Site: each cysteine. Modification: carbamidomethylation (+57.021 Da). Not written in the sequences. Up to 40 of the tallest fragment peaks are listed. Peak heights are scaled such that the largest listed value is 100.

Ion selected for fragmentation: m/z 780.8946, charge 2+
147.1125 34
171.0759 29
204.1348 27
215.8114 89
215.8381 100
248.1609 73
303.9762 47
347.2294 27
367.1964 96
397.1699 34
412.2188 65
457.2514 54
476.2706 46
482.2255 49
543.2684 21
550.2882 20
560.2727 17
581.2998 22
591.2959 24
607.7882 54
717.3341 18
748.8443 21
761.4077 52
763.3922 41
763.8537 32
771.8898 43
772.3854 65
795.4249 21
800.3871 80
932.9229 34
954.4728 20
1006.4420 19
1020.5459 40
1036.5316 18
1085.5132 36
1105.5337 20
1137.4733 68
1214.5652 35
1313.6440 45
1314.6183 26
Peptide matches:
  RKGDEVDGIDEVTK [0.99]
Chemical formula: C64H109N19O26 | Calculated monoisotopic mass: 1559.7791 Da | Precursor mass error: -2.9 ppm | Matched intensity: 41% | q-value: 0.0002 | Protein: Poly [ADP-ribose] polymerase 1 (PARP1, P18493) | Organism: Bos taurus
Annotated peaks:
147.1125 34 y1
171.0759 29 ?
204.1348 27 ?
215.8114 89 ?
215.8381 100 ?
248.1609 73 y2
303.9762 47 ?
347.2294 27 y3
367.1964 96 ?
397.1699 34 ?
412.2188 65 ?
457.2514 54 b4
476.2706 46 y4
482.2255 49 ?
543.2684 21 b10(2+)
550.2882 20 ?
560.2727 17 ?
581.2998 22 ?
591.2959 24 y5
607.7882 54 b11(2+)
717.3341 18 ?
748.8443 21 ?
761.4077 52 y7
763.3922 41 ?
763.8537 32 ?
771.8898 43 p-18(2+)
772.3854 65 p-17(2+)
795.4249 21 ?
800.3871 80 b7
932.9229 34 ?
954.4728 20 ?
1006.4420 19 ?
1020.5459 40 ?
1036.5316 18 ?
1085.5132 36 b10
1105.5337 20 ?
1137.4733 68 ?
1214.5652 35 b11
1313.6440 45 b12
1314.6183 26 ?

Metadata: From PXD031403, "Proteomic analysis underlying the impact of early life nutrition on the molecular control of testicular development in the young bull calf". Sample organism: Bos taurus. Sample details: material: testes parenchyma. Protease: trypsin. Mass spectrometer: Q Exactive. Fragmentation method: HCD.